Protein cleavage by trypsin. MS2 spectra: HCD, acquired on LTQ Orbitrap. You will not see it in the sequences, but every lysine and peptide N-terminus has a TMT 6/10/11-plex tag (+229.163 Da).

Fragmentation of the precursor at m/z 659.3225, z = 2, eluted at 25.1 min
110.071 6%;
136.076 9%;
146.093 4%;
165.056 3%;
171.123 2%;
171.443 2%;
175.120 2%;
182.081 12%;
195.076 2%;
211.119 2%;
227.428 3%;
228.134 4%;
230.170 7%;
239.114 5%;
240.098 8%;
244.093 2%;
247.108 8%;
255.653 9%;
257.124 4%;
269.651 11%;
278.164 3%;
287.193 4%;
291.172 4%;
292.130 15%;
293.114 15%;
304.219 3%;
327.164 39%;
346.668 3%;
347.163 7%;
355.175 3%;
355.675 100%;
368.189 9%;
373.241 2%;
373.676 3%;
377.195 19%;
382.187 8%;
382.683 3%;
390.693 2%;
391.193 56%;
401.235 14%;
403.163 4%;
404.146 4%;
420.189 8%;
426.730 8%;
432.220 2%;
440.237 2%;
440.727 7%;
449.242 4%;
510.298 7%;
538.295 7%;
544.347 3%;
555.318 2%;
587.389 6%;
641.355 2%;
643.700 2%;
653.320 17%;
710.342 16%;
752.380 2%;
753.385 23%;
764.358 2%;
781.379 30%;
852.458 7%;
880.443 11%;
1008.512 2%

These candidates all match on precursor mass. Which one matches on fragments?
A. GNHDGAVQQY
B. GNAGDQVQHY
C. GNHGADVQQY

Answer: A (GNHDGAVQQY). Count the b and y ions that match: 12 for A, 3 for B and 9 for C.

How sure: confident
What each peak is: 182.081 = y_1 +Y, 287.193 = b_1 +G, 401.235 = b_2 +N, 538.295 = b_3 +H, 653.320 = b_4 +D, 710.342 = b_5 +G, 355.675 = b_5++, 781.379 = b_6 +A, 391.193 = b_6++, 880.443 = b_7 +V, 440.727 = b_7++, 1008.512 = b_8 +Q, 292.130 = y_2-H2O, 293.114 = y_2-NH3, 420.189 = y_3-H2O, 346.668 = b_5-H2O++, 347.163 = b_5-NH3++, 764.358 = b_6-NH3, 382.187 = b_6-H2O++, 382.683 = b_6-NH3++, 373.241 = a_2, 510.298 = a_3, 753.385 = a_6, 852.458 = a_7, 228.134 = VQ internal, 244.093 = DGA internal, 257.124 = QQ internal, 110.071 = imm. H, 136.076 = imm. Y, 230.170 = intact tag